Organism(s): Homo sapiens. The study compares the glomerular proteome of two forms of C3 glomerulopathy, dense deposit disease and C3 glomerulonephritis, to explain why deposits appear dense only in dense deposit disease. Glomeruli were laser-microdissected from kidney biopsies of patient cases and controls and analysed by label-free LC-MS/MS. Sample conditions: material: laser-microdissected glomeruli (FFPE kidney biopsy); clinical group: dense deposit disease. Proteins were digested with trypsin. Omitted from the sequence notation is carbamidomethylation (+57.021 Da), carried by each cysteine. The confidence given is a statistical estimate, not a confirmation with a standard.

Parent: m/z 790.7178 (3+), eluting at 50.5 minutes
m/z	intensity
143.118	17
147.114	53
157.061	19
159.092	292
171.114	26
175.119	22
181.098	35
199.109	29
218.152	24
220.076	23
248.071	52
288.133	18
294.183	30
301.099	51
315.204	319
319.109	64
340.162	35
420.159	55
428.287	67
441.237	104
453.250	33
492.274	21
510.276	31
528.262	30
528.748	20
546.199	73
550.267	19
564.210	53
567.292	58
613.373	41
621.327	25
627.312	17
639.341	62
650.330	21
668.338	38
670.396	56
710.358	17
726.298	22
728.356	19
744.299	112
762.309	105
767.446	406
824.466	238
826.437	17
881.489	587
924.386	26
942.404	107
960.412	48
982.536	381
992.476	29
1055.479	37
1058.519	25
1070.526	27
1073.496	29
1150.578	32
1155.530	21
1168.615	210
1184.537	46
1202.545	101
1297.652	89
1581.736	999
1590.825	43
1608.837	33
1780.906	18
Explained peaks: 147.11 = y1 +K, 218.15 = y2 +A, 315.20 = y3 +P, 428.29 = y4 +L, 613.37 = y6 +GQ, 670.40 = y7 +G, 767.45 = y8 +P, 824.47 = y9 +G, 881.49 = y10 +G, 982.54 = y11 +T, 1168.62 = y12 +W, 1297.65 = y13 +E, 1608.84 = y16 +PTL, 248.07 = b2 +CS, 319.11 = b3 +A, 420.16 = b4 +T, 564.21 = b6 +GS, 762.31 = b8 +PT, 960.41 = b10 +PT, 1073.50 = b11 +L, 1202.55 = b12 +E, 1590.83 = y16-H2O, 301.10 = b3-H2O, 546.20 = b6-H2O, 744.30 = b8-H2O, 942.40 = b10-H2O, 1055.48 = b11-H2O, 1184.54 = b12-H2O, 220.08 = a2, 171.11 = int(PT-CO), 181.10 = int(PT-H2O), 199.11 = int(PT), 288.13 = int(WT), 340.16 = int(PGGQ), 441.24 = int(PTLE), 453.25 = int(PGGQL), 627.31 = int(PTLEW), 639.34 = int(PTPTLE), 159.09 = imm. W
Candidate: CSATGSPTPTLEWTGGPGGQLPAK
Assignment confidence: 0.99
Molecular formula: C102H160N28O35S; Calculated monoisotopic mass: 2369.1322 Da; Mass error: -0.2 ppm; Backbone bonds with an ion: 18 of 23; Source protein: Basement membrane-specific heparan sulfate proteoglycan core protein (HSPG2, P98160); Location: 1887-1910; Measured neutral mass: 2369.132 Da